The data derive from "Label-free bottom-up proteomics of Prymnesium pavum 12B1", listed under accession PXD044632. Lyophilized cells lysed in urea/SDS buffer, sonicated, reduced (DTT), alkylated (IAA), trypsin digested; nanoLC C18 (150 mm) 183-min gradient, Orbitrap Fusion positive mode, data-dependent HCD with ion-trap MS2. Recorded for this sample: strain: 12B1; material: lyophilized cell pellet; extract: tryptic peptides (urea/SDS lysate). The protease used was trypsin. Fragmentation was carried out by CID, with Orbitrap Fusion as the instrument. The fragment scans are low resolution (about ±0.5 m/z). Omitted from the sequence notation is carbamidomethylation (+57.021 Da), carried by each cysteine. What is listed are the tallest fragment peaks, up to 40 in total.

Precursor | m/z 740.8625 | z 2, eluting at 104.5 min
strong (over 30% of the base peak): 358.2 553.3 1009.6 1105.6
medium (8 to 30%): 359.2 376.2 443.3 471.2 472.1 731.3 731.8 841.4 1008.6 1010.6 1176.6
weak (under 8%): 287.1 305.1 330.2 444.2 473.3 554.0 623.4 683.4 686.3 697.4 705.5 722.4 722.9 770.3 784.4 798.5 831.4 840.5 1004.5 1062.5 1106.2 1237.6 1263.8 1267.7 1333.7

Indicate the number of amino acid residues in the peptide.
Peptide length = 13 residues.

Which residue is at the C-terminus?
Arginine, i.e. R.

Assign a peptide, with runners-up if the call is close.
GCSAPPLTFDFIR
Est. probability: 0.99
Other contenders: n/a

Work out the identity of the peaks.
y9 (1105.6) | y9 2+ (553.3) | b4-H2O (358.2) | y8 (1008.6) | prec-H2O 2+ (731.8) | b4 (376.2) | b4-H2O iso1 (359.2) | y10 (1176.6) | y11 (1263.8) | y5 (697.4) | b3-H2O (287.1) | y6 (798.5) | y11-H2O 2+ (623.4) | b7 (683.4) | b8 (784.4) | b3 (305.1)

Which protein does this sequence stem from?
Hypoxanthine phosphoribosyltransferase (AB1Y20_008214, A0AB34IWJ2), residues 118 to 130.

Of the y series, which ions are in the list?
y5, y6, y8, y9, y10 and y11.

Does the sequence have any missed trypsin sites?
It has none.